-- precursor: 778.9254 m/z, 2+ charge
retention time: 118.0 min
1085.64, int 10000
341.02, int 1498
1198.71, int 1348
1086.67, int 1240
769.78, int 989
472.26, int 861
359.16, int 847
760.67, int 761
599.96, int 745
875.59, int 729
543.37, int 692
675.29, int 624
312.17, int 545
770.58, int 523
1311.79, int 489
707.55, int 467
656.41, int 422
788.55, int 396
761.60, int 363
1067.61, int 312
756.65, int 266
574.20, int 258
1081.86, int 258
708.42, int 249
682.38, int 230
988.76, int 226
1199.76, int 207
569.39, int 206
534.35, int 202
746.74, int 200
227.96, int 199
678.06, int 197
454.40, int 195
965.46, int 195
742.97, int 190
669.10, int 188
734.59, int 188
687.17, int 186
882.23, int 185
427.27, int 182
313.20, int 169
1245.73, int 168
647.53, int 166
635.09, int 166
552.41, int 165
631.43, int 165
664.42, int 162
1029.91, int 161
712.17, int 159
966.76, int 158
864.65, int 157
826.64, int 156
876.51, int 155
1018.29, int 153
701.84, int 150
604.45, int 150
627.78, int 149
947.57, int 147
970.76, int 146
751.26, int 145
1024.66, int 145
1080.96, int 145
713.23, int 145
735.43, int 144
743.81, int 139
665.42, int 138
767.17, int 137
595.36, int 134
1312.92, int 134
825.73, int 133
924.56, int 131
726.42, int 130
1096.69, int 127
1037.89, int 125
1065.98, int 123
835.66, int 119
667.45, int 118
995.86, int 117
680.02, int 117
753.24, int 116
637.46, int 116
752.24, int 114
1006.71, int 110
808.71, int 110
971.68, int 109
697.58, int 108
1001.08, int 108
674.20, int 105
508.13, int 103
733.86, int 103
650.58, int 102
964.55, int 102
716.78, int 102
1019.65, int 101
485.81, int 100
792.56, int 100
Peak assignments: 312.17 y(2); 574.20 y(4); 675.29 y(5); 788.55 y(6); 875.59 y(7); 1085.64 y(9); 543.37 y(9) 2+; 1198.71 y(10); 599.96 y(10) 2+; 1311.79 y(11); 656.41 y(11) 2+; 359.16 b(3); 472.26 b(4); 569.39 b(5); 682.38 b(6); 1067.61 y(9)-H2O; 534.35 y(9)-H2O 2+; 341.02 b(3)-H2O; 769.78 parent-H2O 2+; 876.51 y(7) M+1; 1086.67 y(9) M+1; 1199.76 y(10) M+1; 1312.92 y(11) M+1
Call: [Carbamidomethyl]-STILPLSLTFDHR - possible, 55%
Neutral mass: 1555.836 Da

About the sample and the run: Sample from Bacillus subtilis subsp. subtilis str. 168. Experimental condition: strain: 168 trp+; material: cells; extract: trypsin digest; method: LTQ Orbitrap Elite, CID. Protease: trypsin. Frag. method: CID. Fragment tolerance: 0.5 m/z.